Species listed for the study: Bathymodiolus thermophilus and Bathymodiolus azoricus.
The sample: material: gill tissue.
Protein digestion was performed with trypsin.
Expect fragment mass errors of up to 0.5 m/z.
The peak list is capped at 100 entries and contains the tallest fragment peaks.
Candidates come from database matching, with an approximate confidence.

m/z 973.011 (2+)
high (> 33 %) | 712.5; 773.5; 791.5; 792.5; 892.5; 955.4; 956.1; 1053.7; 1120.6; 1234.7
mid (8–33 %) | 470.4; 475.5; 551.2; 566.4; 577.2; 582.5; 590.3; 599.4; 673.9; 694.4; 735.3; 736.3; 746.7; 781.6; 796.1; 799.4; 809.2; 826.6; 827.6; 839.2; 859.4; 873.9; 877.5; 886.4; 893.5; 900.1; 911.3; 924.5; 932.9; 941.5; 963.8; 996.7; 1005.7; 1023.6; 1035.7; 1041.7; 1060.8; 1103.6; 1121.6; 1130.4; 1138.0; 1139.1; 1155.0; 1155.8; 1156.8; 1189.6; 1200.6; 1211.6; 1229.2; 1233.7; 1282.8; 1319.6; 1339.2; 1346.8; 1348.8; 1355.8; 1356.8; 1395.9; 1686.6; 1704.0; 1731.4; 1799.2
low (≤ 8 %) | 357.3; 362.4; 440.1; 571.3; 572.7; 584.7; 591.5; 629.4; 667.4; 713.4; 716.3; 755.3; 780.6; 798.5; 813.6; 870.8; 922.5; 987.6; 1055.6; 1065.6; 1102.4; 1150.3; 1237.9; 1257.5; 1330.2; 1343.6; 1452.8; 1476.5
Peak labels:
  590.3 y5
  791.5 y8
  892.5 y9
  1005.7 y10
  1120.6 y11
  1233.7 y12
  1346.8 y13
  673.9 y13 2+
  1704.0 y16
  357.3 b3
  470.4 b4
  599.4 b5
  712.5 b6
  1053.7 b9
  1355.8 b13
  629.4 y6-H2O
  773.5 y8-H2O
  987.6 y10-H2O
  1103.6 y11-NH3
  694.4 b6-H2O
  922.5 b8-H2O
  1035.7 b9-H2O
  1452.8 b14-H2O
  571.3 a5
  591.5 y5 isotope
  713.4 b6 isotope
  893.5 y9 isotope
  1121.6 y11 isotope
Possible sequences:
1. IQDIEIIDLTGSGDNTLK (confidence 99%)
PTMs: none | Chemical formula: C83H141N21O32 | Cleavages seen: 10 of 17 | Neutral mass: 1944.007 Da